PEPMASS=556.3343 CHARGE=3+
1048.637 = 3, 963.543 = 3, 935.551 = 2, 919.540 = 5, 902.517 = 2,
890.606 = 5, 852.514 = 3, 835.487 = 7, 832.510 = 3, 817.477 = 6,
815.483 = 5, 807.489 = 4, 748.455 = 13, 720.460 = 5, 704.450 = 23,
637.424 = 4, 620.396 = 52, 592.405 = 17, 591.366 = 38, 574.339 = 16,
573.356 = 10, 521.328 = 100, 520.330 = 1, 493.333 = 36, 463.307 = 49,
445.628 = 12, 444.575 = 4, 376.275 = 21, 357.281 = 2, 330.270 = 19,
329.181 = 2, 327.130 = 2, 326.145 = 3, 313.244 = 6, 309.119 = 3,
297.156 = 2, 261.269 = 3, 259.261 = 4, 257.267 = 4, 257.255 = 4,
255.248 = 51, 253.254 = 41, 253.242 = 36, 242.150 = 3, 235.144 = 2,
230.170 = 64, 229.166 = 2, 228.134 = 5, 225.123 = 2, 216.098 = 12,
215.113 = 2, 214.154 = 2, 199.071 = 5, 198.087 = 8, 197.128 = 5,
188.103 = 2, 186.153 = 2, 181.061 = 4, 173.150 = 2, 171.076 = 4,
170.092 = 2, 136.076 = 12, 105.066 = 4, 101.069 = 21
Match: K[TMT6plex]YVQSQLQSK[TMT6plex]
Confidence: 98%
Other possibilities: none in contention
Modifications: a TMT 6/10/11-plex tag on K1 and a TMT 6/10/11-plex tag on K10 | Elemental formula: C69[13C]8H129N17[15N]2O21 | Theoretical neutral mass: 1665.9820 Da | Precursor mass error: -0.5 ppm | Backbone bonds with an ion: 8 of 9 | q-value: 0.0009 | Organism: Mytilus galloprovincialis | Stretches of unproven order: K1-Y2
Annotated peaks: 136.076 (immonium Y) | 188.103 (int QS-CO) | 198.087 (int QS-H2O) | 214.154 (int QL-CO) | 216.098 (int QS) | 228.134 (int VQ) | 230.170 (intact tag) | 242.150 (int QL) | 329.181 (int SQL) | 330.270 (a1) | 376.275 (y1) | 463.307 (y2) | 493.333 (a2) | 521.328 (b2) | 573.356 (y3-H2O) | 574.339 (y3-NH3) | 591.366 (y3) | 592.405 (a3) | 620.396 (b3) | 704.450 (y4) | 720.460 (a4) | 748.455 (b4) | 807.489 (a5) | 815.483 (y5-NH3) | 817.477 (b5-H2O) | 832.510 (y5) | 835.487 (b5) | 902.517 (y6-NH3) | 919.540 (y6) | 935.551 (a6) | 963.543 (b6)

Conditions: Sample source (organism): Mytilus galloprovincialis. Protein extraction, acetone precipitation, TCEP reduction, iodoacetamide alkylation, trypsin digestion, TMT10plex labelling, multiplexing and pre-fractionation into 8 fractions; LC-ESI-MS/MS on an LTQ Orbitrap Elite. Digestion enzyme: trypsin. Source instrument: LTQ Orbitrap Elite.